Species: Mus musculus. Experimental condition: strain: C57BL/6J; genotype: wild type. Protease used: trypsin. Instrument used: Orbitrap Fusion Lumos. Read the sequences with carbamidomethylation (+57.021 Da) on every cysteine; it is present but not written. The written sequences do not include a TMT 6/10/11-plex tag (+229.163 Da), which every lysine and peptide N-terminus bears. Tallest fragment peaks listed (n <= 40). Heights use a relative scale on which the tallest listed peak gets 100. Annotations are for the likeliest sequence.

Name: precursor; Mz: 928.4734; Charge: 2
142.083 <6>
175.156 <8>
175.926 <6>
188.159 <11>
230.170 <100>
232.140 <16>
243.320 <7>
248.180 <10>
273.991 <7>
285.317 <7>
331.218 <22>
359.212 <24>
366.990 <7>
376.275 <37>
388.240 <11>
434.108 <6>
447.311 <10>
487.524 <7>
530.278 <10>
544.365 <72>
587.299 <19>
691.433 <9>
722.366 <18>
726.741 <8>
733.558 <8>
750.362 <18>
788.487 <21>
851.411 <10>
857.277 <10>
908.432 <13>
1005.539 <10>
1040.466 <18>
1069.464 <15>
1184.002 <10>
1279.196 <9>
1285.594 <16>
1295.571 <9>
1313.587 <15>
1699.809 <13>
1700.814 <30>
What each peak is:
cleaved tag	230.17
a1	331.22
b1	359.21
y1	376.28
y2	447.31
b3	530.28
y3	544.37
b4	587.30
y4	691.43
a5	722.37
b5	750.36
y5	788.49
b6	851.41
b7	908.43
y7	1005.54
Suggested sequence: ENGGYTGCPFPAK (prob. 99%)
Molecular formula: C77[13C]8H128N18[15N]2O24S; Theoretical neutral mass: 1854.9340 Da; Precursor mass error: -1.0 ppm; Share of listed intensity explained: 59%; Species: Mus musculus; Measured neutral mass: 1854.932 Da